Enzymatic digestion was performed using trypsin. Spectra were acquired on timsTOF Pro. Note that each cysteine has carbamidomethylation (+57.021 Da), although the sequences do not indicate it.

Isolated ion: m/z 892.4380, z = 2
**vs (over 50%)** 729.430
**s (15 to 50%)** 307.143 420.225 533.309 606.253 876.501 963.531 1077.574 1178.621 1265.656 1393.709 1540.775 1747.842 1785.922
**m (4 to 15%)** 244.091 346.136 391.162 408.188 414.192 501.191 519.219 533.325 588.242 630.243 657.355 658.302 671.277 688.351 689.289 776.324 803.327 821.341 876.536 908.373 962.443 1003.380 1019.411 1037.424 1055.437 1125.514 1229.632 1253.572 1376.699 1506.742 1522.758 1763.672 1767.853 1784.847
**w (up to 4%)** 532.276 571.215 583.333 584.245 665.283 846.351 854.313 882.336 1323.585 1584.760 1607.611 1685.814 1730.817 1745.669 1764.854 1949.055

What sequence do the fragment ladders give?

The precursor, m/z 892.4380 with charge state 2+, has neutral mass 1782.861 Da.

y ladder, read from the C-terminal end, beginning with water plus a proton (19.018):
y2 307.143: +288.125 = a gap that could be C(+57.02) + K
y3 420.225: +113.082 = L/I
y4 533.309: +113.084 = L/I
y6 729.430: +196.121 = a gap that could be P + V
y7 876.501: +147.071 = F
y8 963.531: +87.030 = S
y9 1077.574: +114.043 = N
y10 1178.621: +101.047 = T
y11 1265.656: +87.035 = S
y12 1393.709: +128.053 = Q
y13 1540.775: +147.066 = F
How far from the last y ion to MH+? 243.09 = a gap that could be D + Q, or E + N, or G + W

Reading from the N-terminal end, the b series starts at a proton (1.007):
b2 244.091: +243.084 = a gap that could be D + Q, or E + N, or G + W
b3 391.162: +147.071 = F
b4 519.219: +128.057 = Q
b5 606.253: +87.034 = S
b7 821.341: +215.088 = a gap that could be N + T, or Q + S
b8 908.373: +87.032 = S
b9 1055.437: +147.064 = F

Together the steps give <gap 243.084>FQSTNSF<gap 196.121>LL<gap 288.125>, with each open stretch written as its mass. Leu and Ile weigh the same, so both are written L.

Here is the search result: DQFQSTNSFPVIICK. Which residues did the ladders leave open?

243.084 Da is DQ, whose residues add up to 243.086.
196.121 Da is PV, whose residues add up to 196.121.
288.125 Da is C(+57.02)K, whose residues add up to 288.126.
The whole peptide comes to 1782.861 Da, against 1782.861 measured.

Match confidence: 0.99
Matched peaks: 307.143 = y2, 420.225 = y3, 533.309 = y4, 729.430 = y6, 876.501 = y7, 963.531 = y8, 1077.574 = y9, 1178.621 = y10, 1265.656 = y11, 1393.709 = y12, 1540.775 = y13, 244.091 = b2, 391.162 = b3, 519.219 = b4, 606.253 = b5, 821.341 = b7, 908.373 = b8, 1055.437 = b9, 1376.699 = y12-NH3, 688.351 = y12-H2O^2+, 1522.758 = y13-H2O, 588.242 = b5-H2O, 689.289 = b6-H2O, 803.327 = b7-H2O, 1037.424 = b9-H2O